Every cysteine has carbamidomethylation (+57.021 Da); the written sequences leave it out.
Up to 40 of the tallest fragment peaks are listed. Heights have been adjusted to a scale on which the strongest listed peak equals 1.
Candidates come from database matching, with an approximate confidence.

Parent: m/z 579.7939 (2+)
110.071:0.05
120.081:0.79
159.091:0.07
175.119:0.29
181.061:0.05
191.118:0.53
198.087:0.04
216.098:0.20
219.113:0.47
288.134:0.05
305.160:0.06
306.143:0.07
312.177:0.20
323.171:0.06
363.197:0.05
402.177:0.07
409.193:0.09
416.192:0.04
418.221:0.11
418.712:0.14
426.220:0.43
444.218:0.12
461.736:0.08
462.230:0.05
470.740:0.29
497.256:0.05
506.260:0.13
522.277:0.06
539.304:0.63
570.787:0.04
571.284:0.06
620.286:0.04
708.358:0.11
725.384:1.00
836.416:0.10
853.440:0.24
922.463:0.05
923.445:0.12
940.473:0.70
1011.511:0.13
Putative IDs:
1. FASQWLNHR: firm
Modifications: none; Chemical formula: C53H75N17O13; Matched intensity: 95%; Precursor neutral mass: 1157.573 Da; Residues whose order the peaks leave open: none
Peaks accounted for:
ion	m/z
immonium H	110.071
immonium F	120.081
immonium W	159.091
y1	175.119
a2	191.118
internal SQ-H2O	198.087
internal SQ	216.098
b2	219.113
b3-H2O	288.134
b3	306.143
y2	312.177
y5^2	363.197
internal SQW	402.177
y3-NH3	409.193
b4-H2O	416.192
y6-NH3^2	418.712
y3	426.220
y7-H2O^2	461.736
y7-NH3^2	462.230
y7^2	470.740
y8-H2O^2	497.256
y8^2	506.260
y4-NH3	522.277
y4	539.304
precursor-H2O^2	570.787
precursor-NH3^2	571.284
b5	620.286
y5-NH3	708.358
y5	725.384
y6-NH3	836.416
y6	853.440
y7-H2O	922.463
y7-NH3	923.445
y7	940.473
y8	1011.511

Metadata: The origin of the sample is Homo sapiens. Fragmentation: HCD.